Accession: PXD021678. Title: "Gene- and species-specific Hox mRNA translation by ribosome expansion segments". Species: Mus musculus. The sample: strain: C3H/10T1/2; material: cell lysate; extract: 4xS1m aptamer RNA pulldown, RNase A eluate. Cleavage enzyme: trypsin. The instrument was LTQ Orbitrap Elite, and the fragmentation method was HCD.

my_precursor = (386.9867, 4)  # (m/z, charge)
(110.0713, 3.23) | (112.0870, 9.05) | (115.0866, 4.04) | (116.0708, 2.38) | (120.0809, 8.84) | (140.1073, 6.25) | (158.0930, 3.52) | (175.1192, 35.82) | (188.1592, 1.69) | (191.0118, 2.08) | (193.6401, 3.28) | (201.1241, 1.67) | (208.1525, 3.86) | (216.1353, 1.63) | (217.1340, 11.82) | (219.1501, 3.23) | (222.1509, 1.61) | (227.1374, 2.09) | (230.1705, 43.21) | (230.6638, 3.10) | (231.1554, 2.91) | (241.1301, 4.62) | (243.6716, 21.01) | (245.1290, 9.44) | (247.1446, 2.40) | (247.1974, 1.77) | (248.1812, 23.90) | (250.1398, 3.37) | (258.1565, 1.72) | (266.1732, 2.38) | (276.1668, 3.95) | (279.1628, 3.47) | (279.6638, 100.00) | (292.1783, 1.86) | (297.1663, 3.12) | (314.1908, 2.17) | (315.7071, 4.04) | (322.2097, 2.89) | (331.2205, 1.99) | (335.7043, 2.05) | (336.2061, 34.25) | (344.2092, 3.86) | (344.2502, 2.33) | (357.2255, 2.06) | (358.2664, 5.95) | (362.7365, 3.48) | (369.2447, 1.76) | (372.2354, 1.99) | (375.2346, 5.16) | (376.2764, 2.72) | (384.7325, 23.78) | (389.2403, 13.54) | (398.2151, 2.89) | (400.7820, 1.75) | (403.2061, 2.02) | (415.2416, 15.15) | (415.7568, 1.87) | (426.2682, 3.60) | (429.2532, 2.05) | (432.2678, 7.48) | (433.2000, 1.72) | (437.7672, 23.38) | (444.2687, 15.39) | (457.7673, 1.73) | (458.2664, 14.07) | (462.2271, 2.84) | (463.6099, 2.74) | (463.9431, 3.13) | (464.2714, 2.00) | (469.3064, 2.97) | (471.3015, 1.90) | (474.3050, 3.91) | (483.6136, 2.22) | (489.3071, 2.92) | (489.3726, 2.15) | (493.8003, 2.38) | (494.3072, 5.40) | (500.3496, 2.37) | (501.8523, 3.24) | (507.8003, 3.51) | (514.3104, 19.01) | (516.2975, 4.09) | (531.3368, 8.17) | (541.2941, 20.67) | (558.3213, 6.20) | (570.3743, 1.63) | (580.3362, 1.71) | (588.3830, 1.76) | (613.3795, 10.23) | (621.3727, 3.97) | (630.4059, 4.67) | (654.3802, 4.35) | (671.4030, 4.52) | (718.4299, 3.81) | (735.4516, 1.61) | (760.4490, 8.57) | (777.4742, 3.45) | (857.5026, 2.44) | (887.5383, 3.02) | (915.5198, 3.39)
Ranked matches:
1) [+229.1629]-RGDLPFVVTRR - 0.99
Modified residues: a TMT 6/10/11-plex tag on the N-terminus
Formula: C66[13C]4H118N21[15N]O17
Monoisotopic mass: 1543.9150 Da
Backbone bonds with an ion: 10 of 10
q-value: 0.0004
Protein's organism: Mus musculus
Precursor neutral mass: 1543.918 Da
Peaks accounted for: 175.1192 is y1 +R | 331.2205 is y2 +R | 432.2678 is y3 +T | 531.3368 is y4 +V | 266.1732 is y4(2+) | 630.4059 is y5 +V | 315.7071 is y5(2+) | 777.4742 is y6 +F | 389.2403 is y6(2+) | 437.7672 is y7(2+) +P | 292.1783 is y7(3+) | 494.3072 is y8(2+) +L | 580.3362 is y10(2+) +GD | 193.6401 is b1(2+) +[+229.1629]-R | 222.1509 is b2(2+) +G | 558.3213 is b3 +D | 279.6638 is b3(2+) | 671.4030 is b4 +L | 336.2061 is b4(2+) | 384.7325 is b5(2+) +P | 915.5198 is b6 +F | 458.2664 is b6(2+) | 507.8003 is b7(2+) +V | 158.0930 is y1-NH3 | 314.1908 is y2-NH3 | 415.2416 is y3-NH3 | 514.3104 is y4-NH3 | 613.3795 is y5-NH3 | 760.4490 is y6-NH3 | 857.5026 is y7-NH3 | 429.2532 is y7-NH3(2+) | 426.2682 is b2-NH3 | 541.2941 is b3-NH3 | 654.3802 is b4-NH3 | 201.1241 is int VT | 217.1340 is int PF-CO | 219.1501 is int FV-CO | 245.1290 is int PF | 247.1446 is int FV | 258.1565 is int TR | 357.2255 is int VTR | 112.0870 is imm R-NH3 | 120.0809 is imm F | 230.1705 is tag ion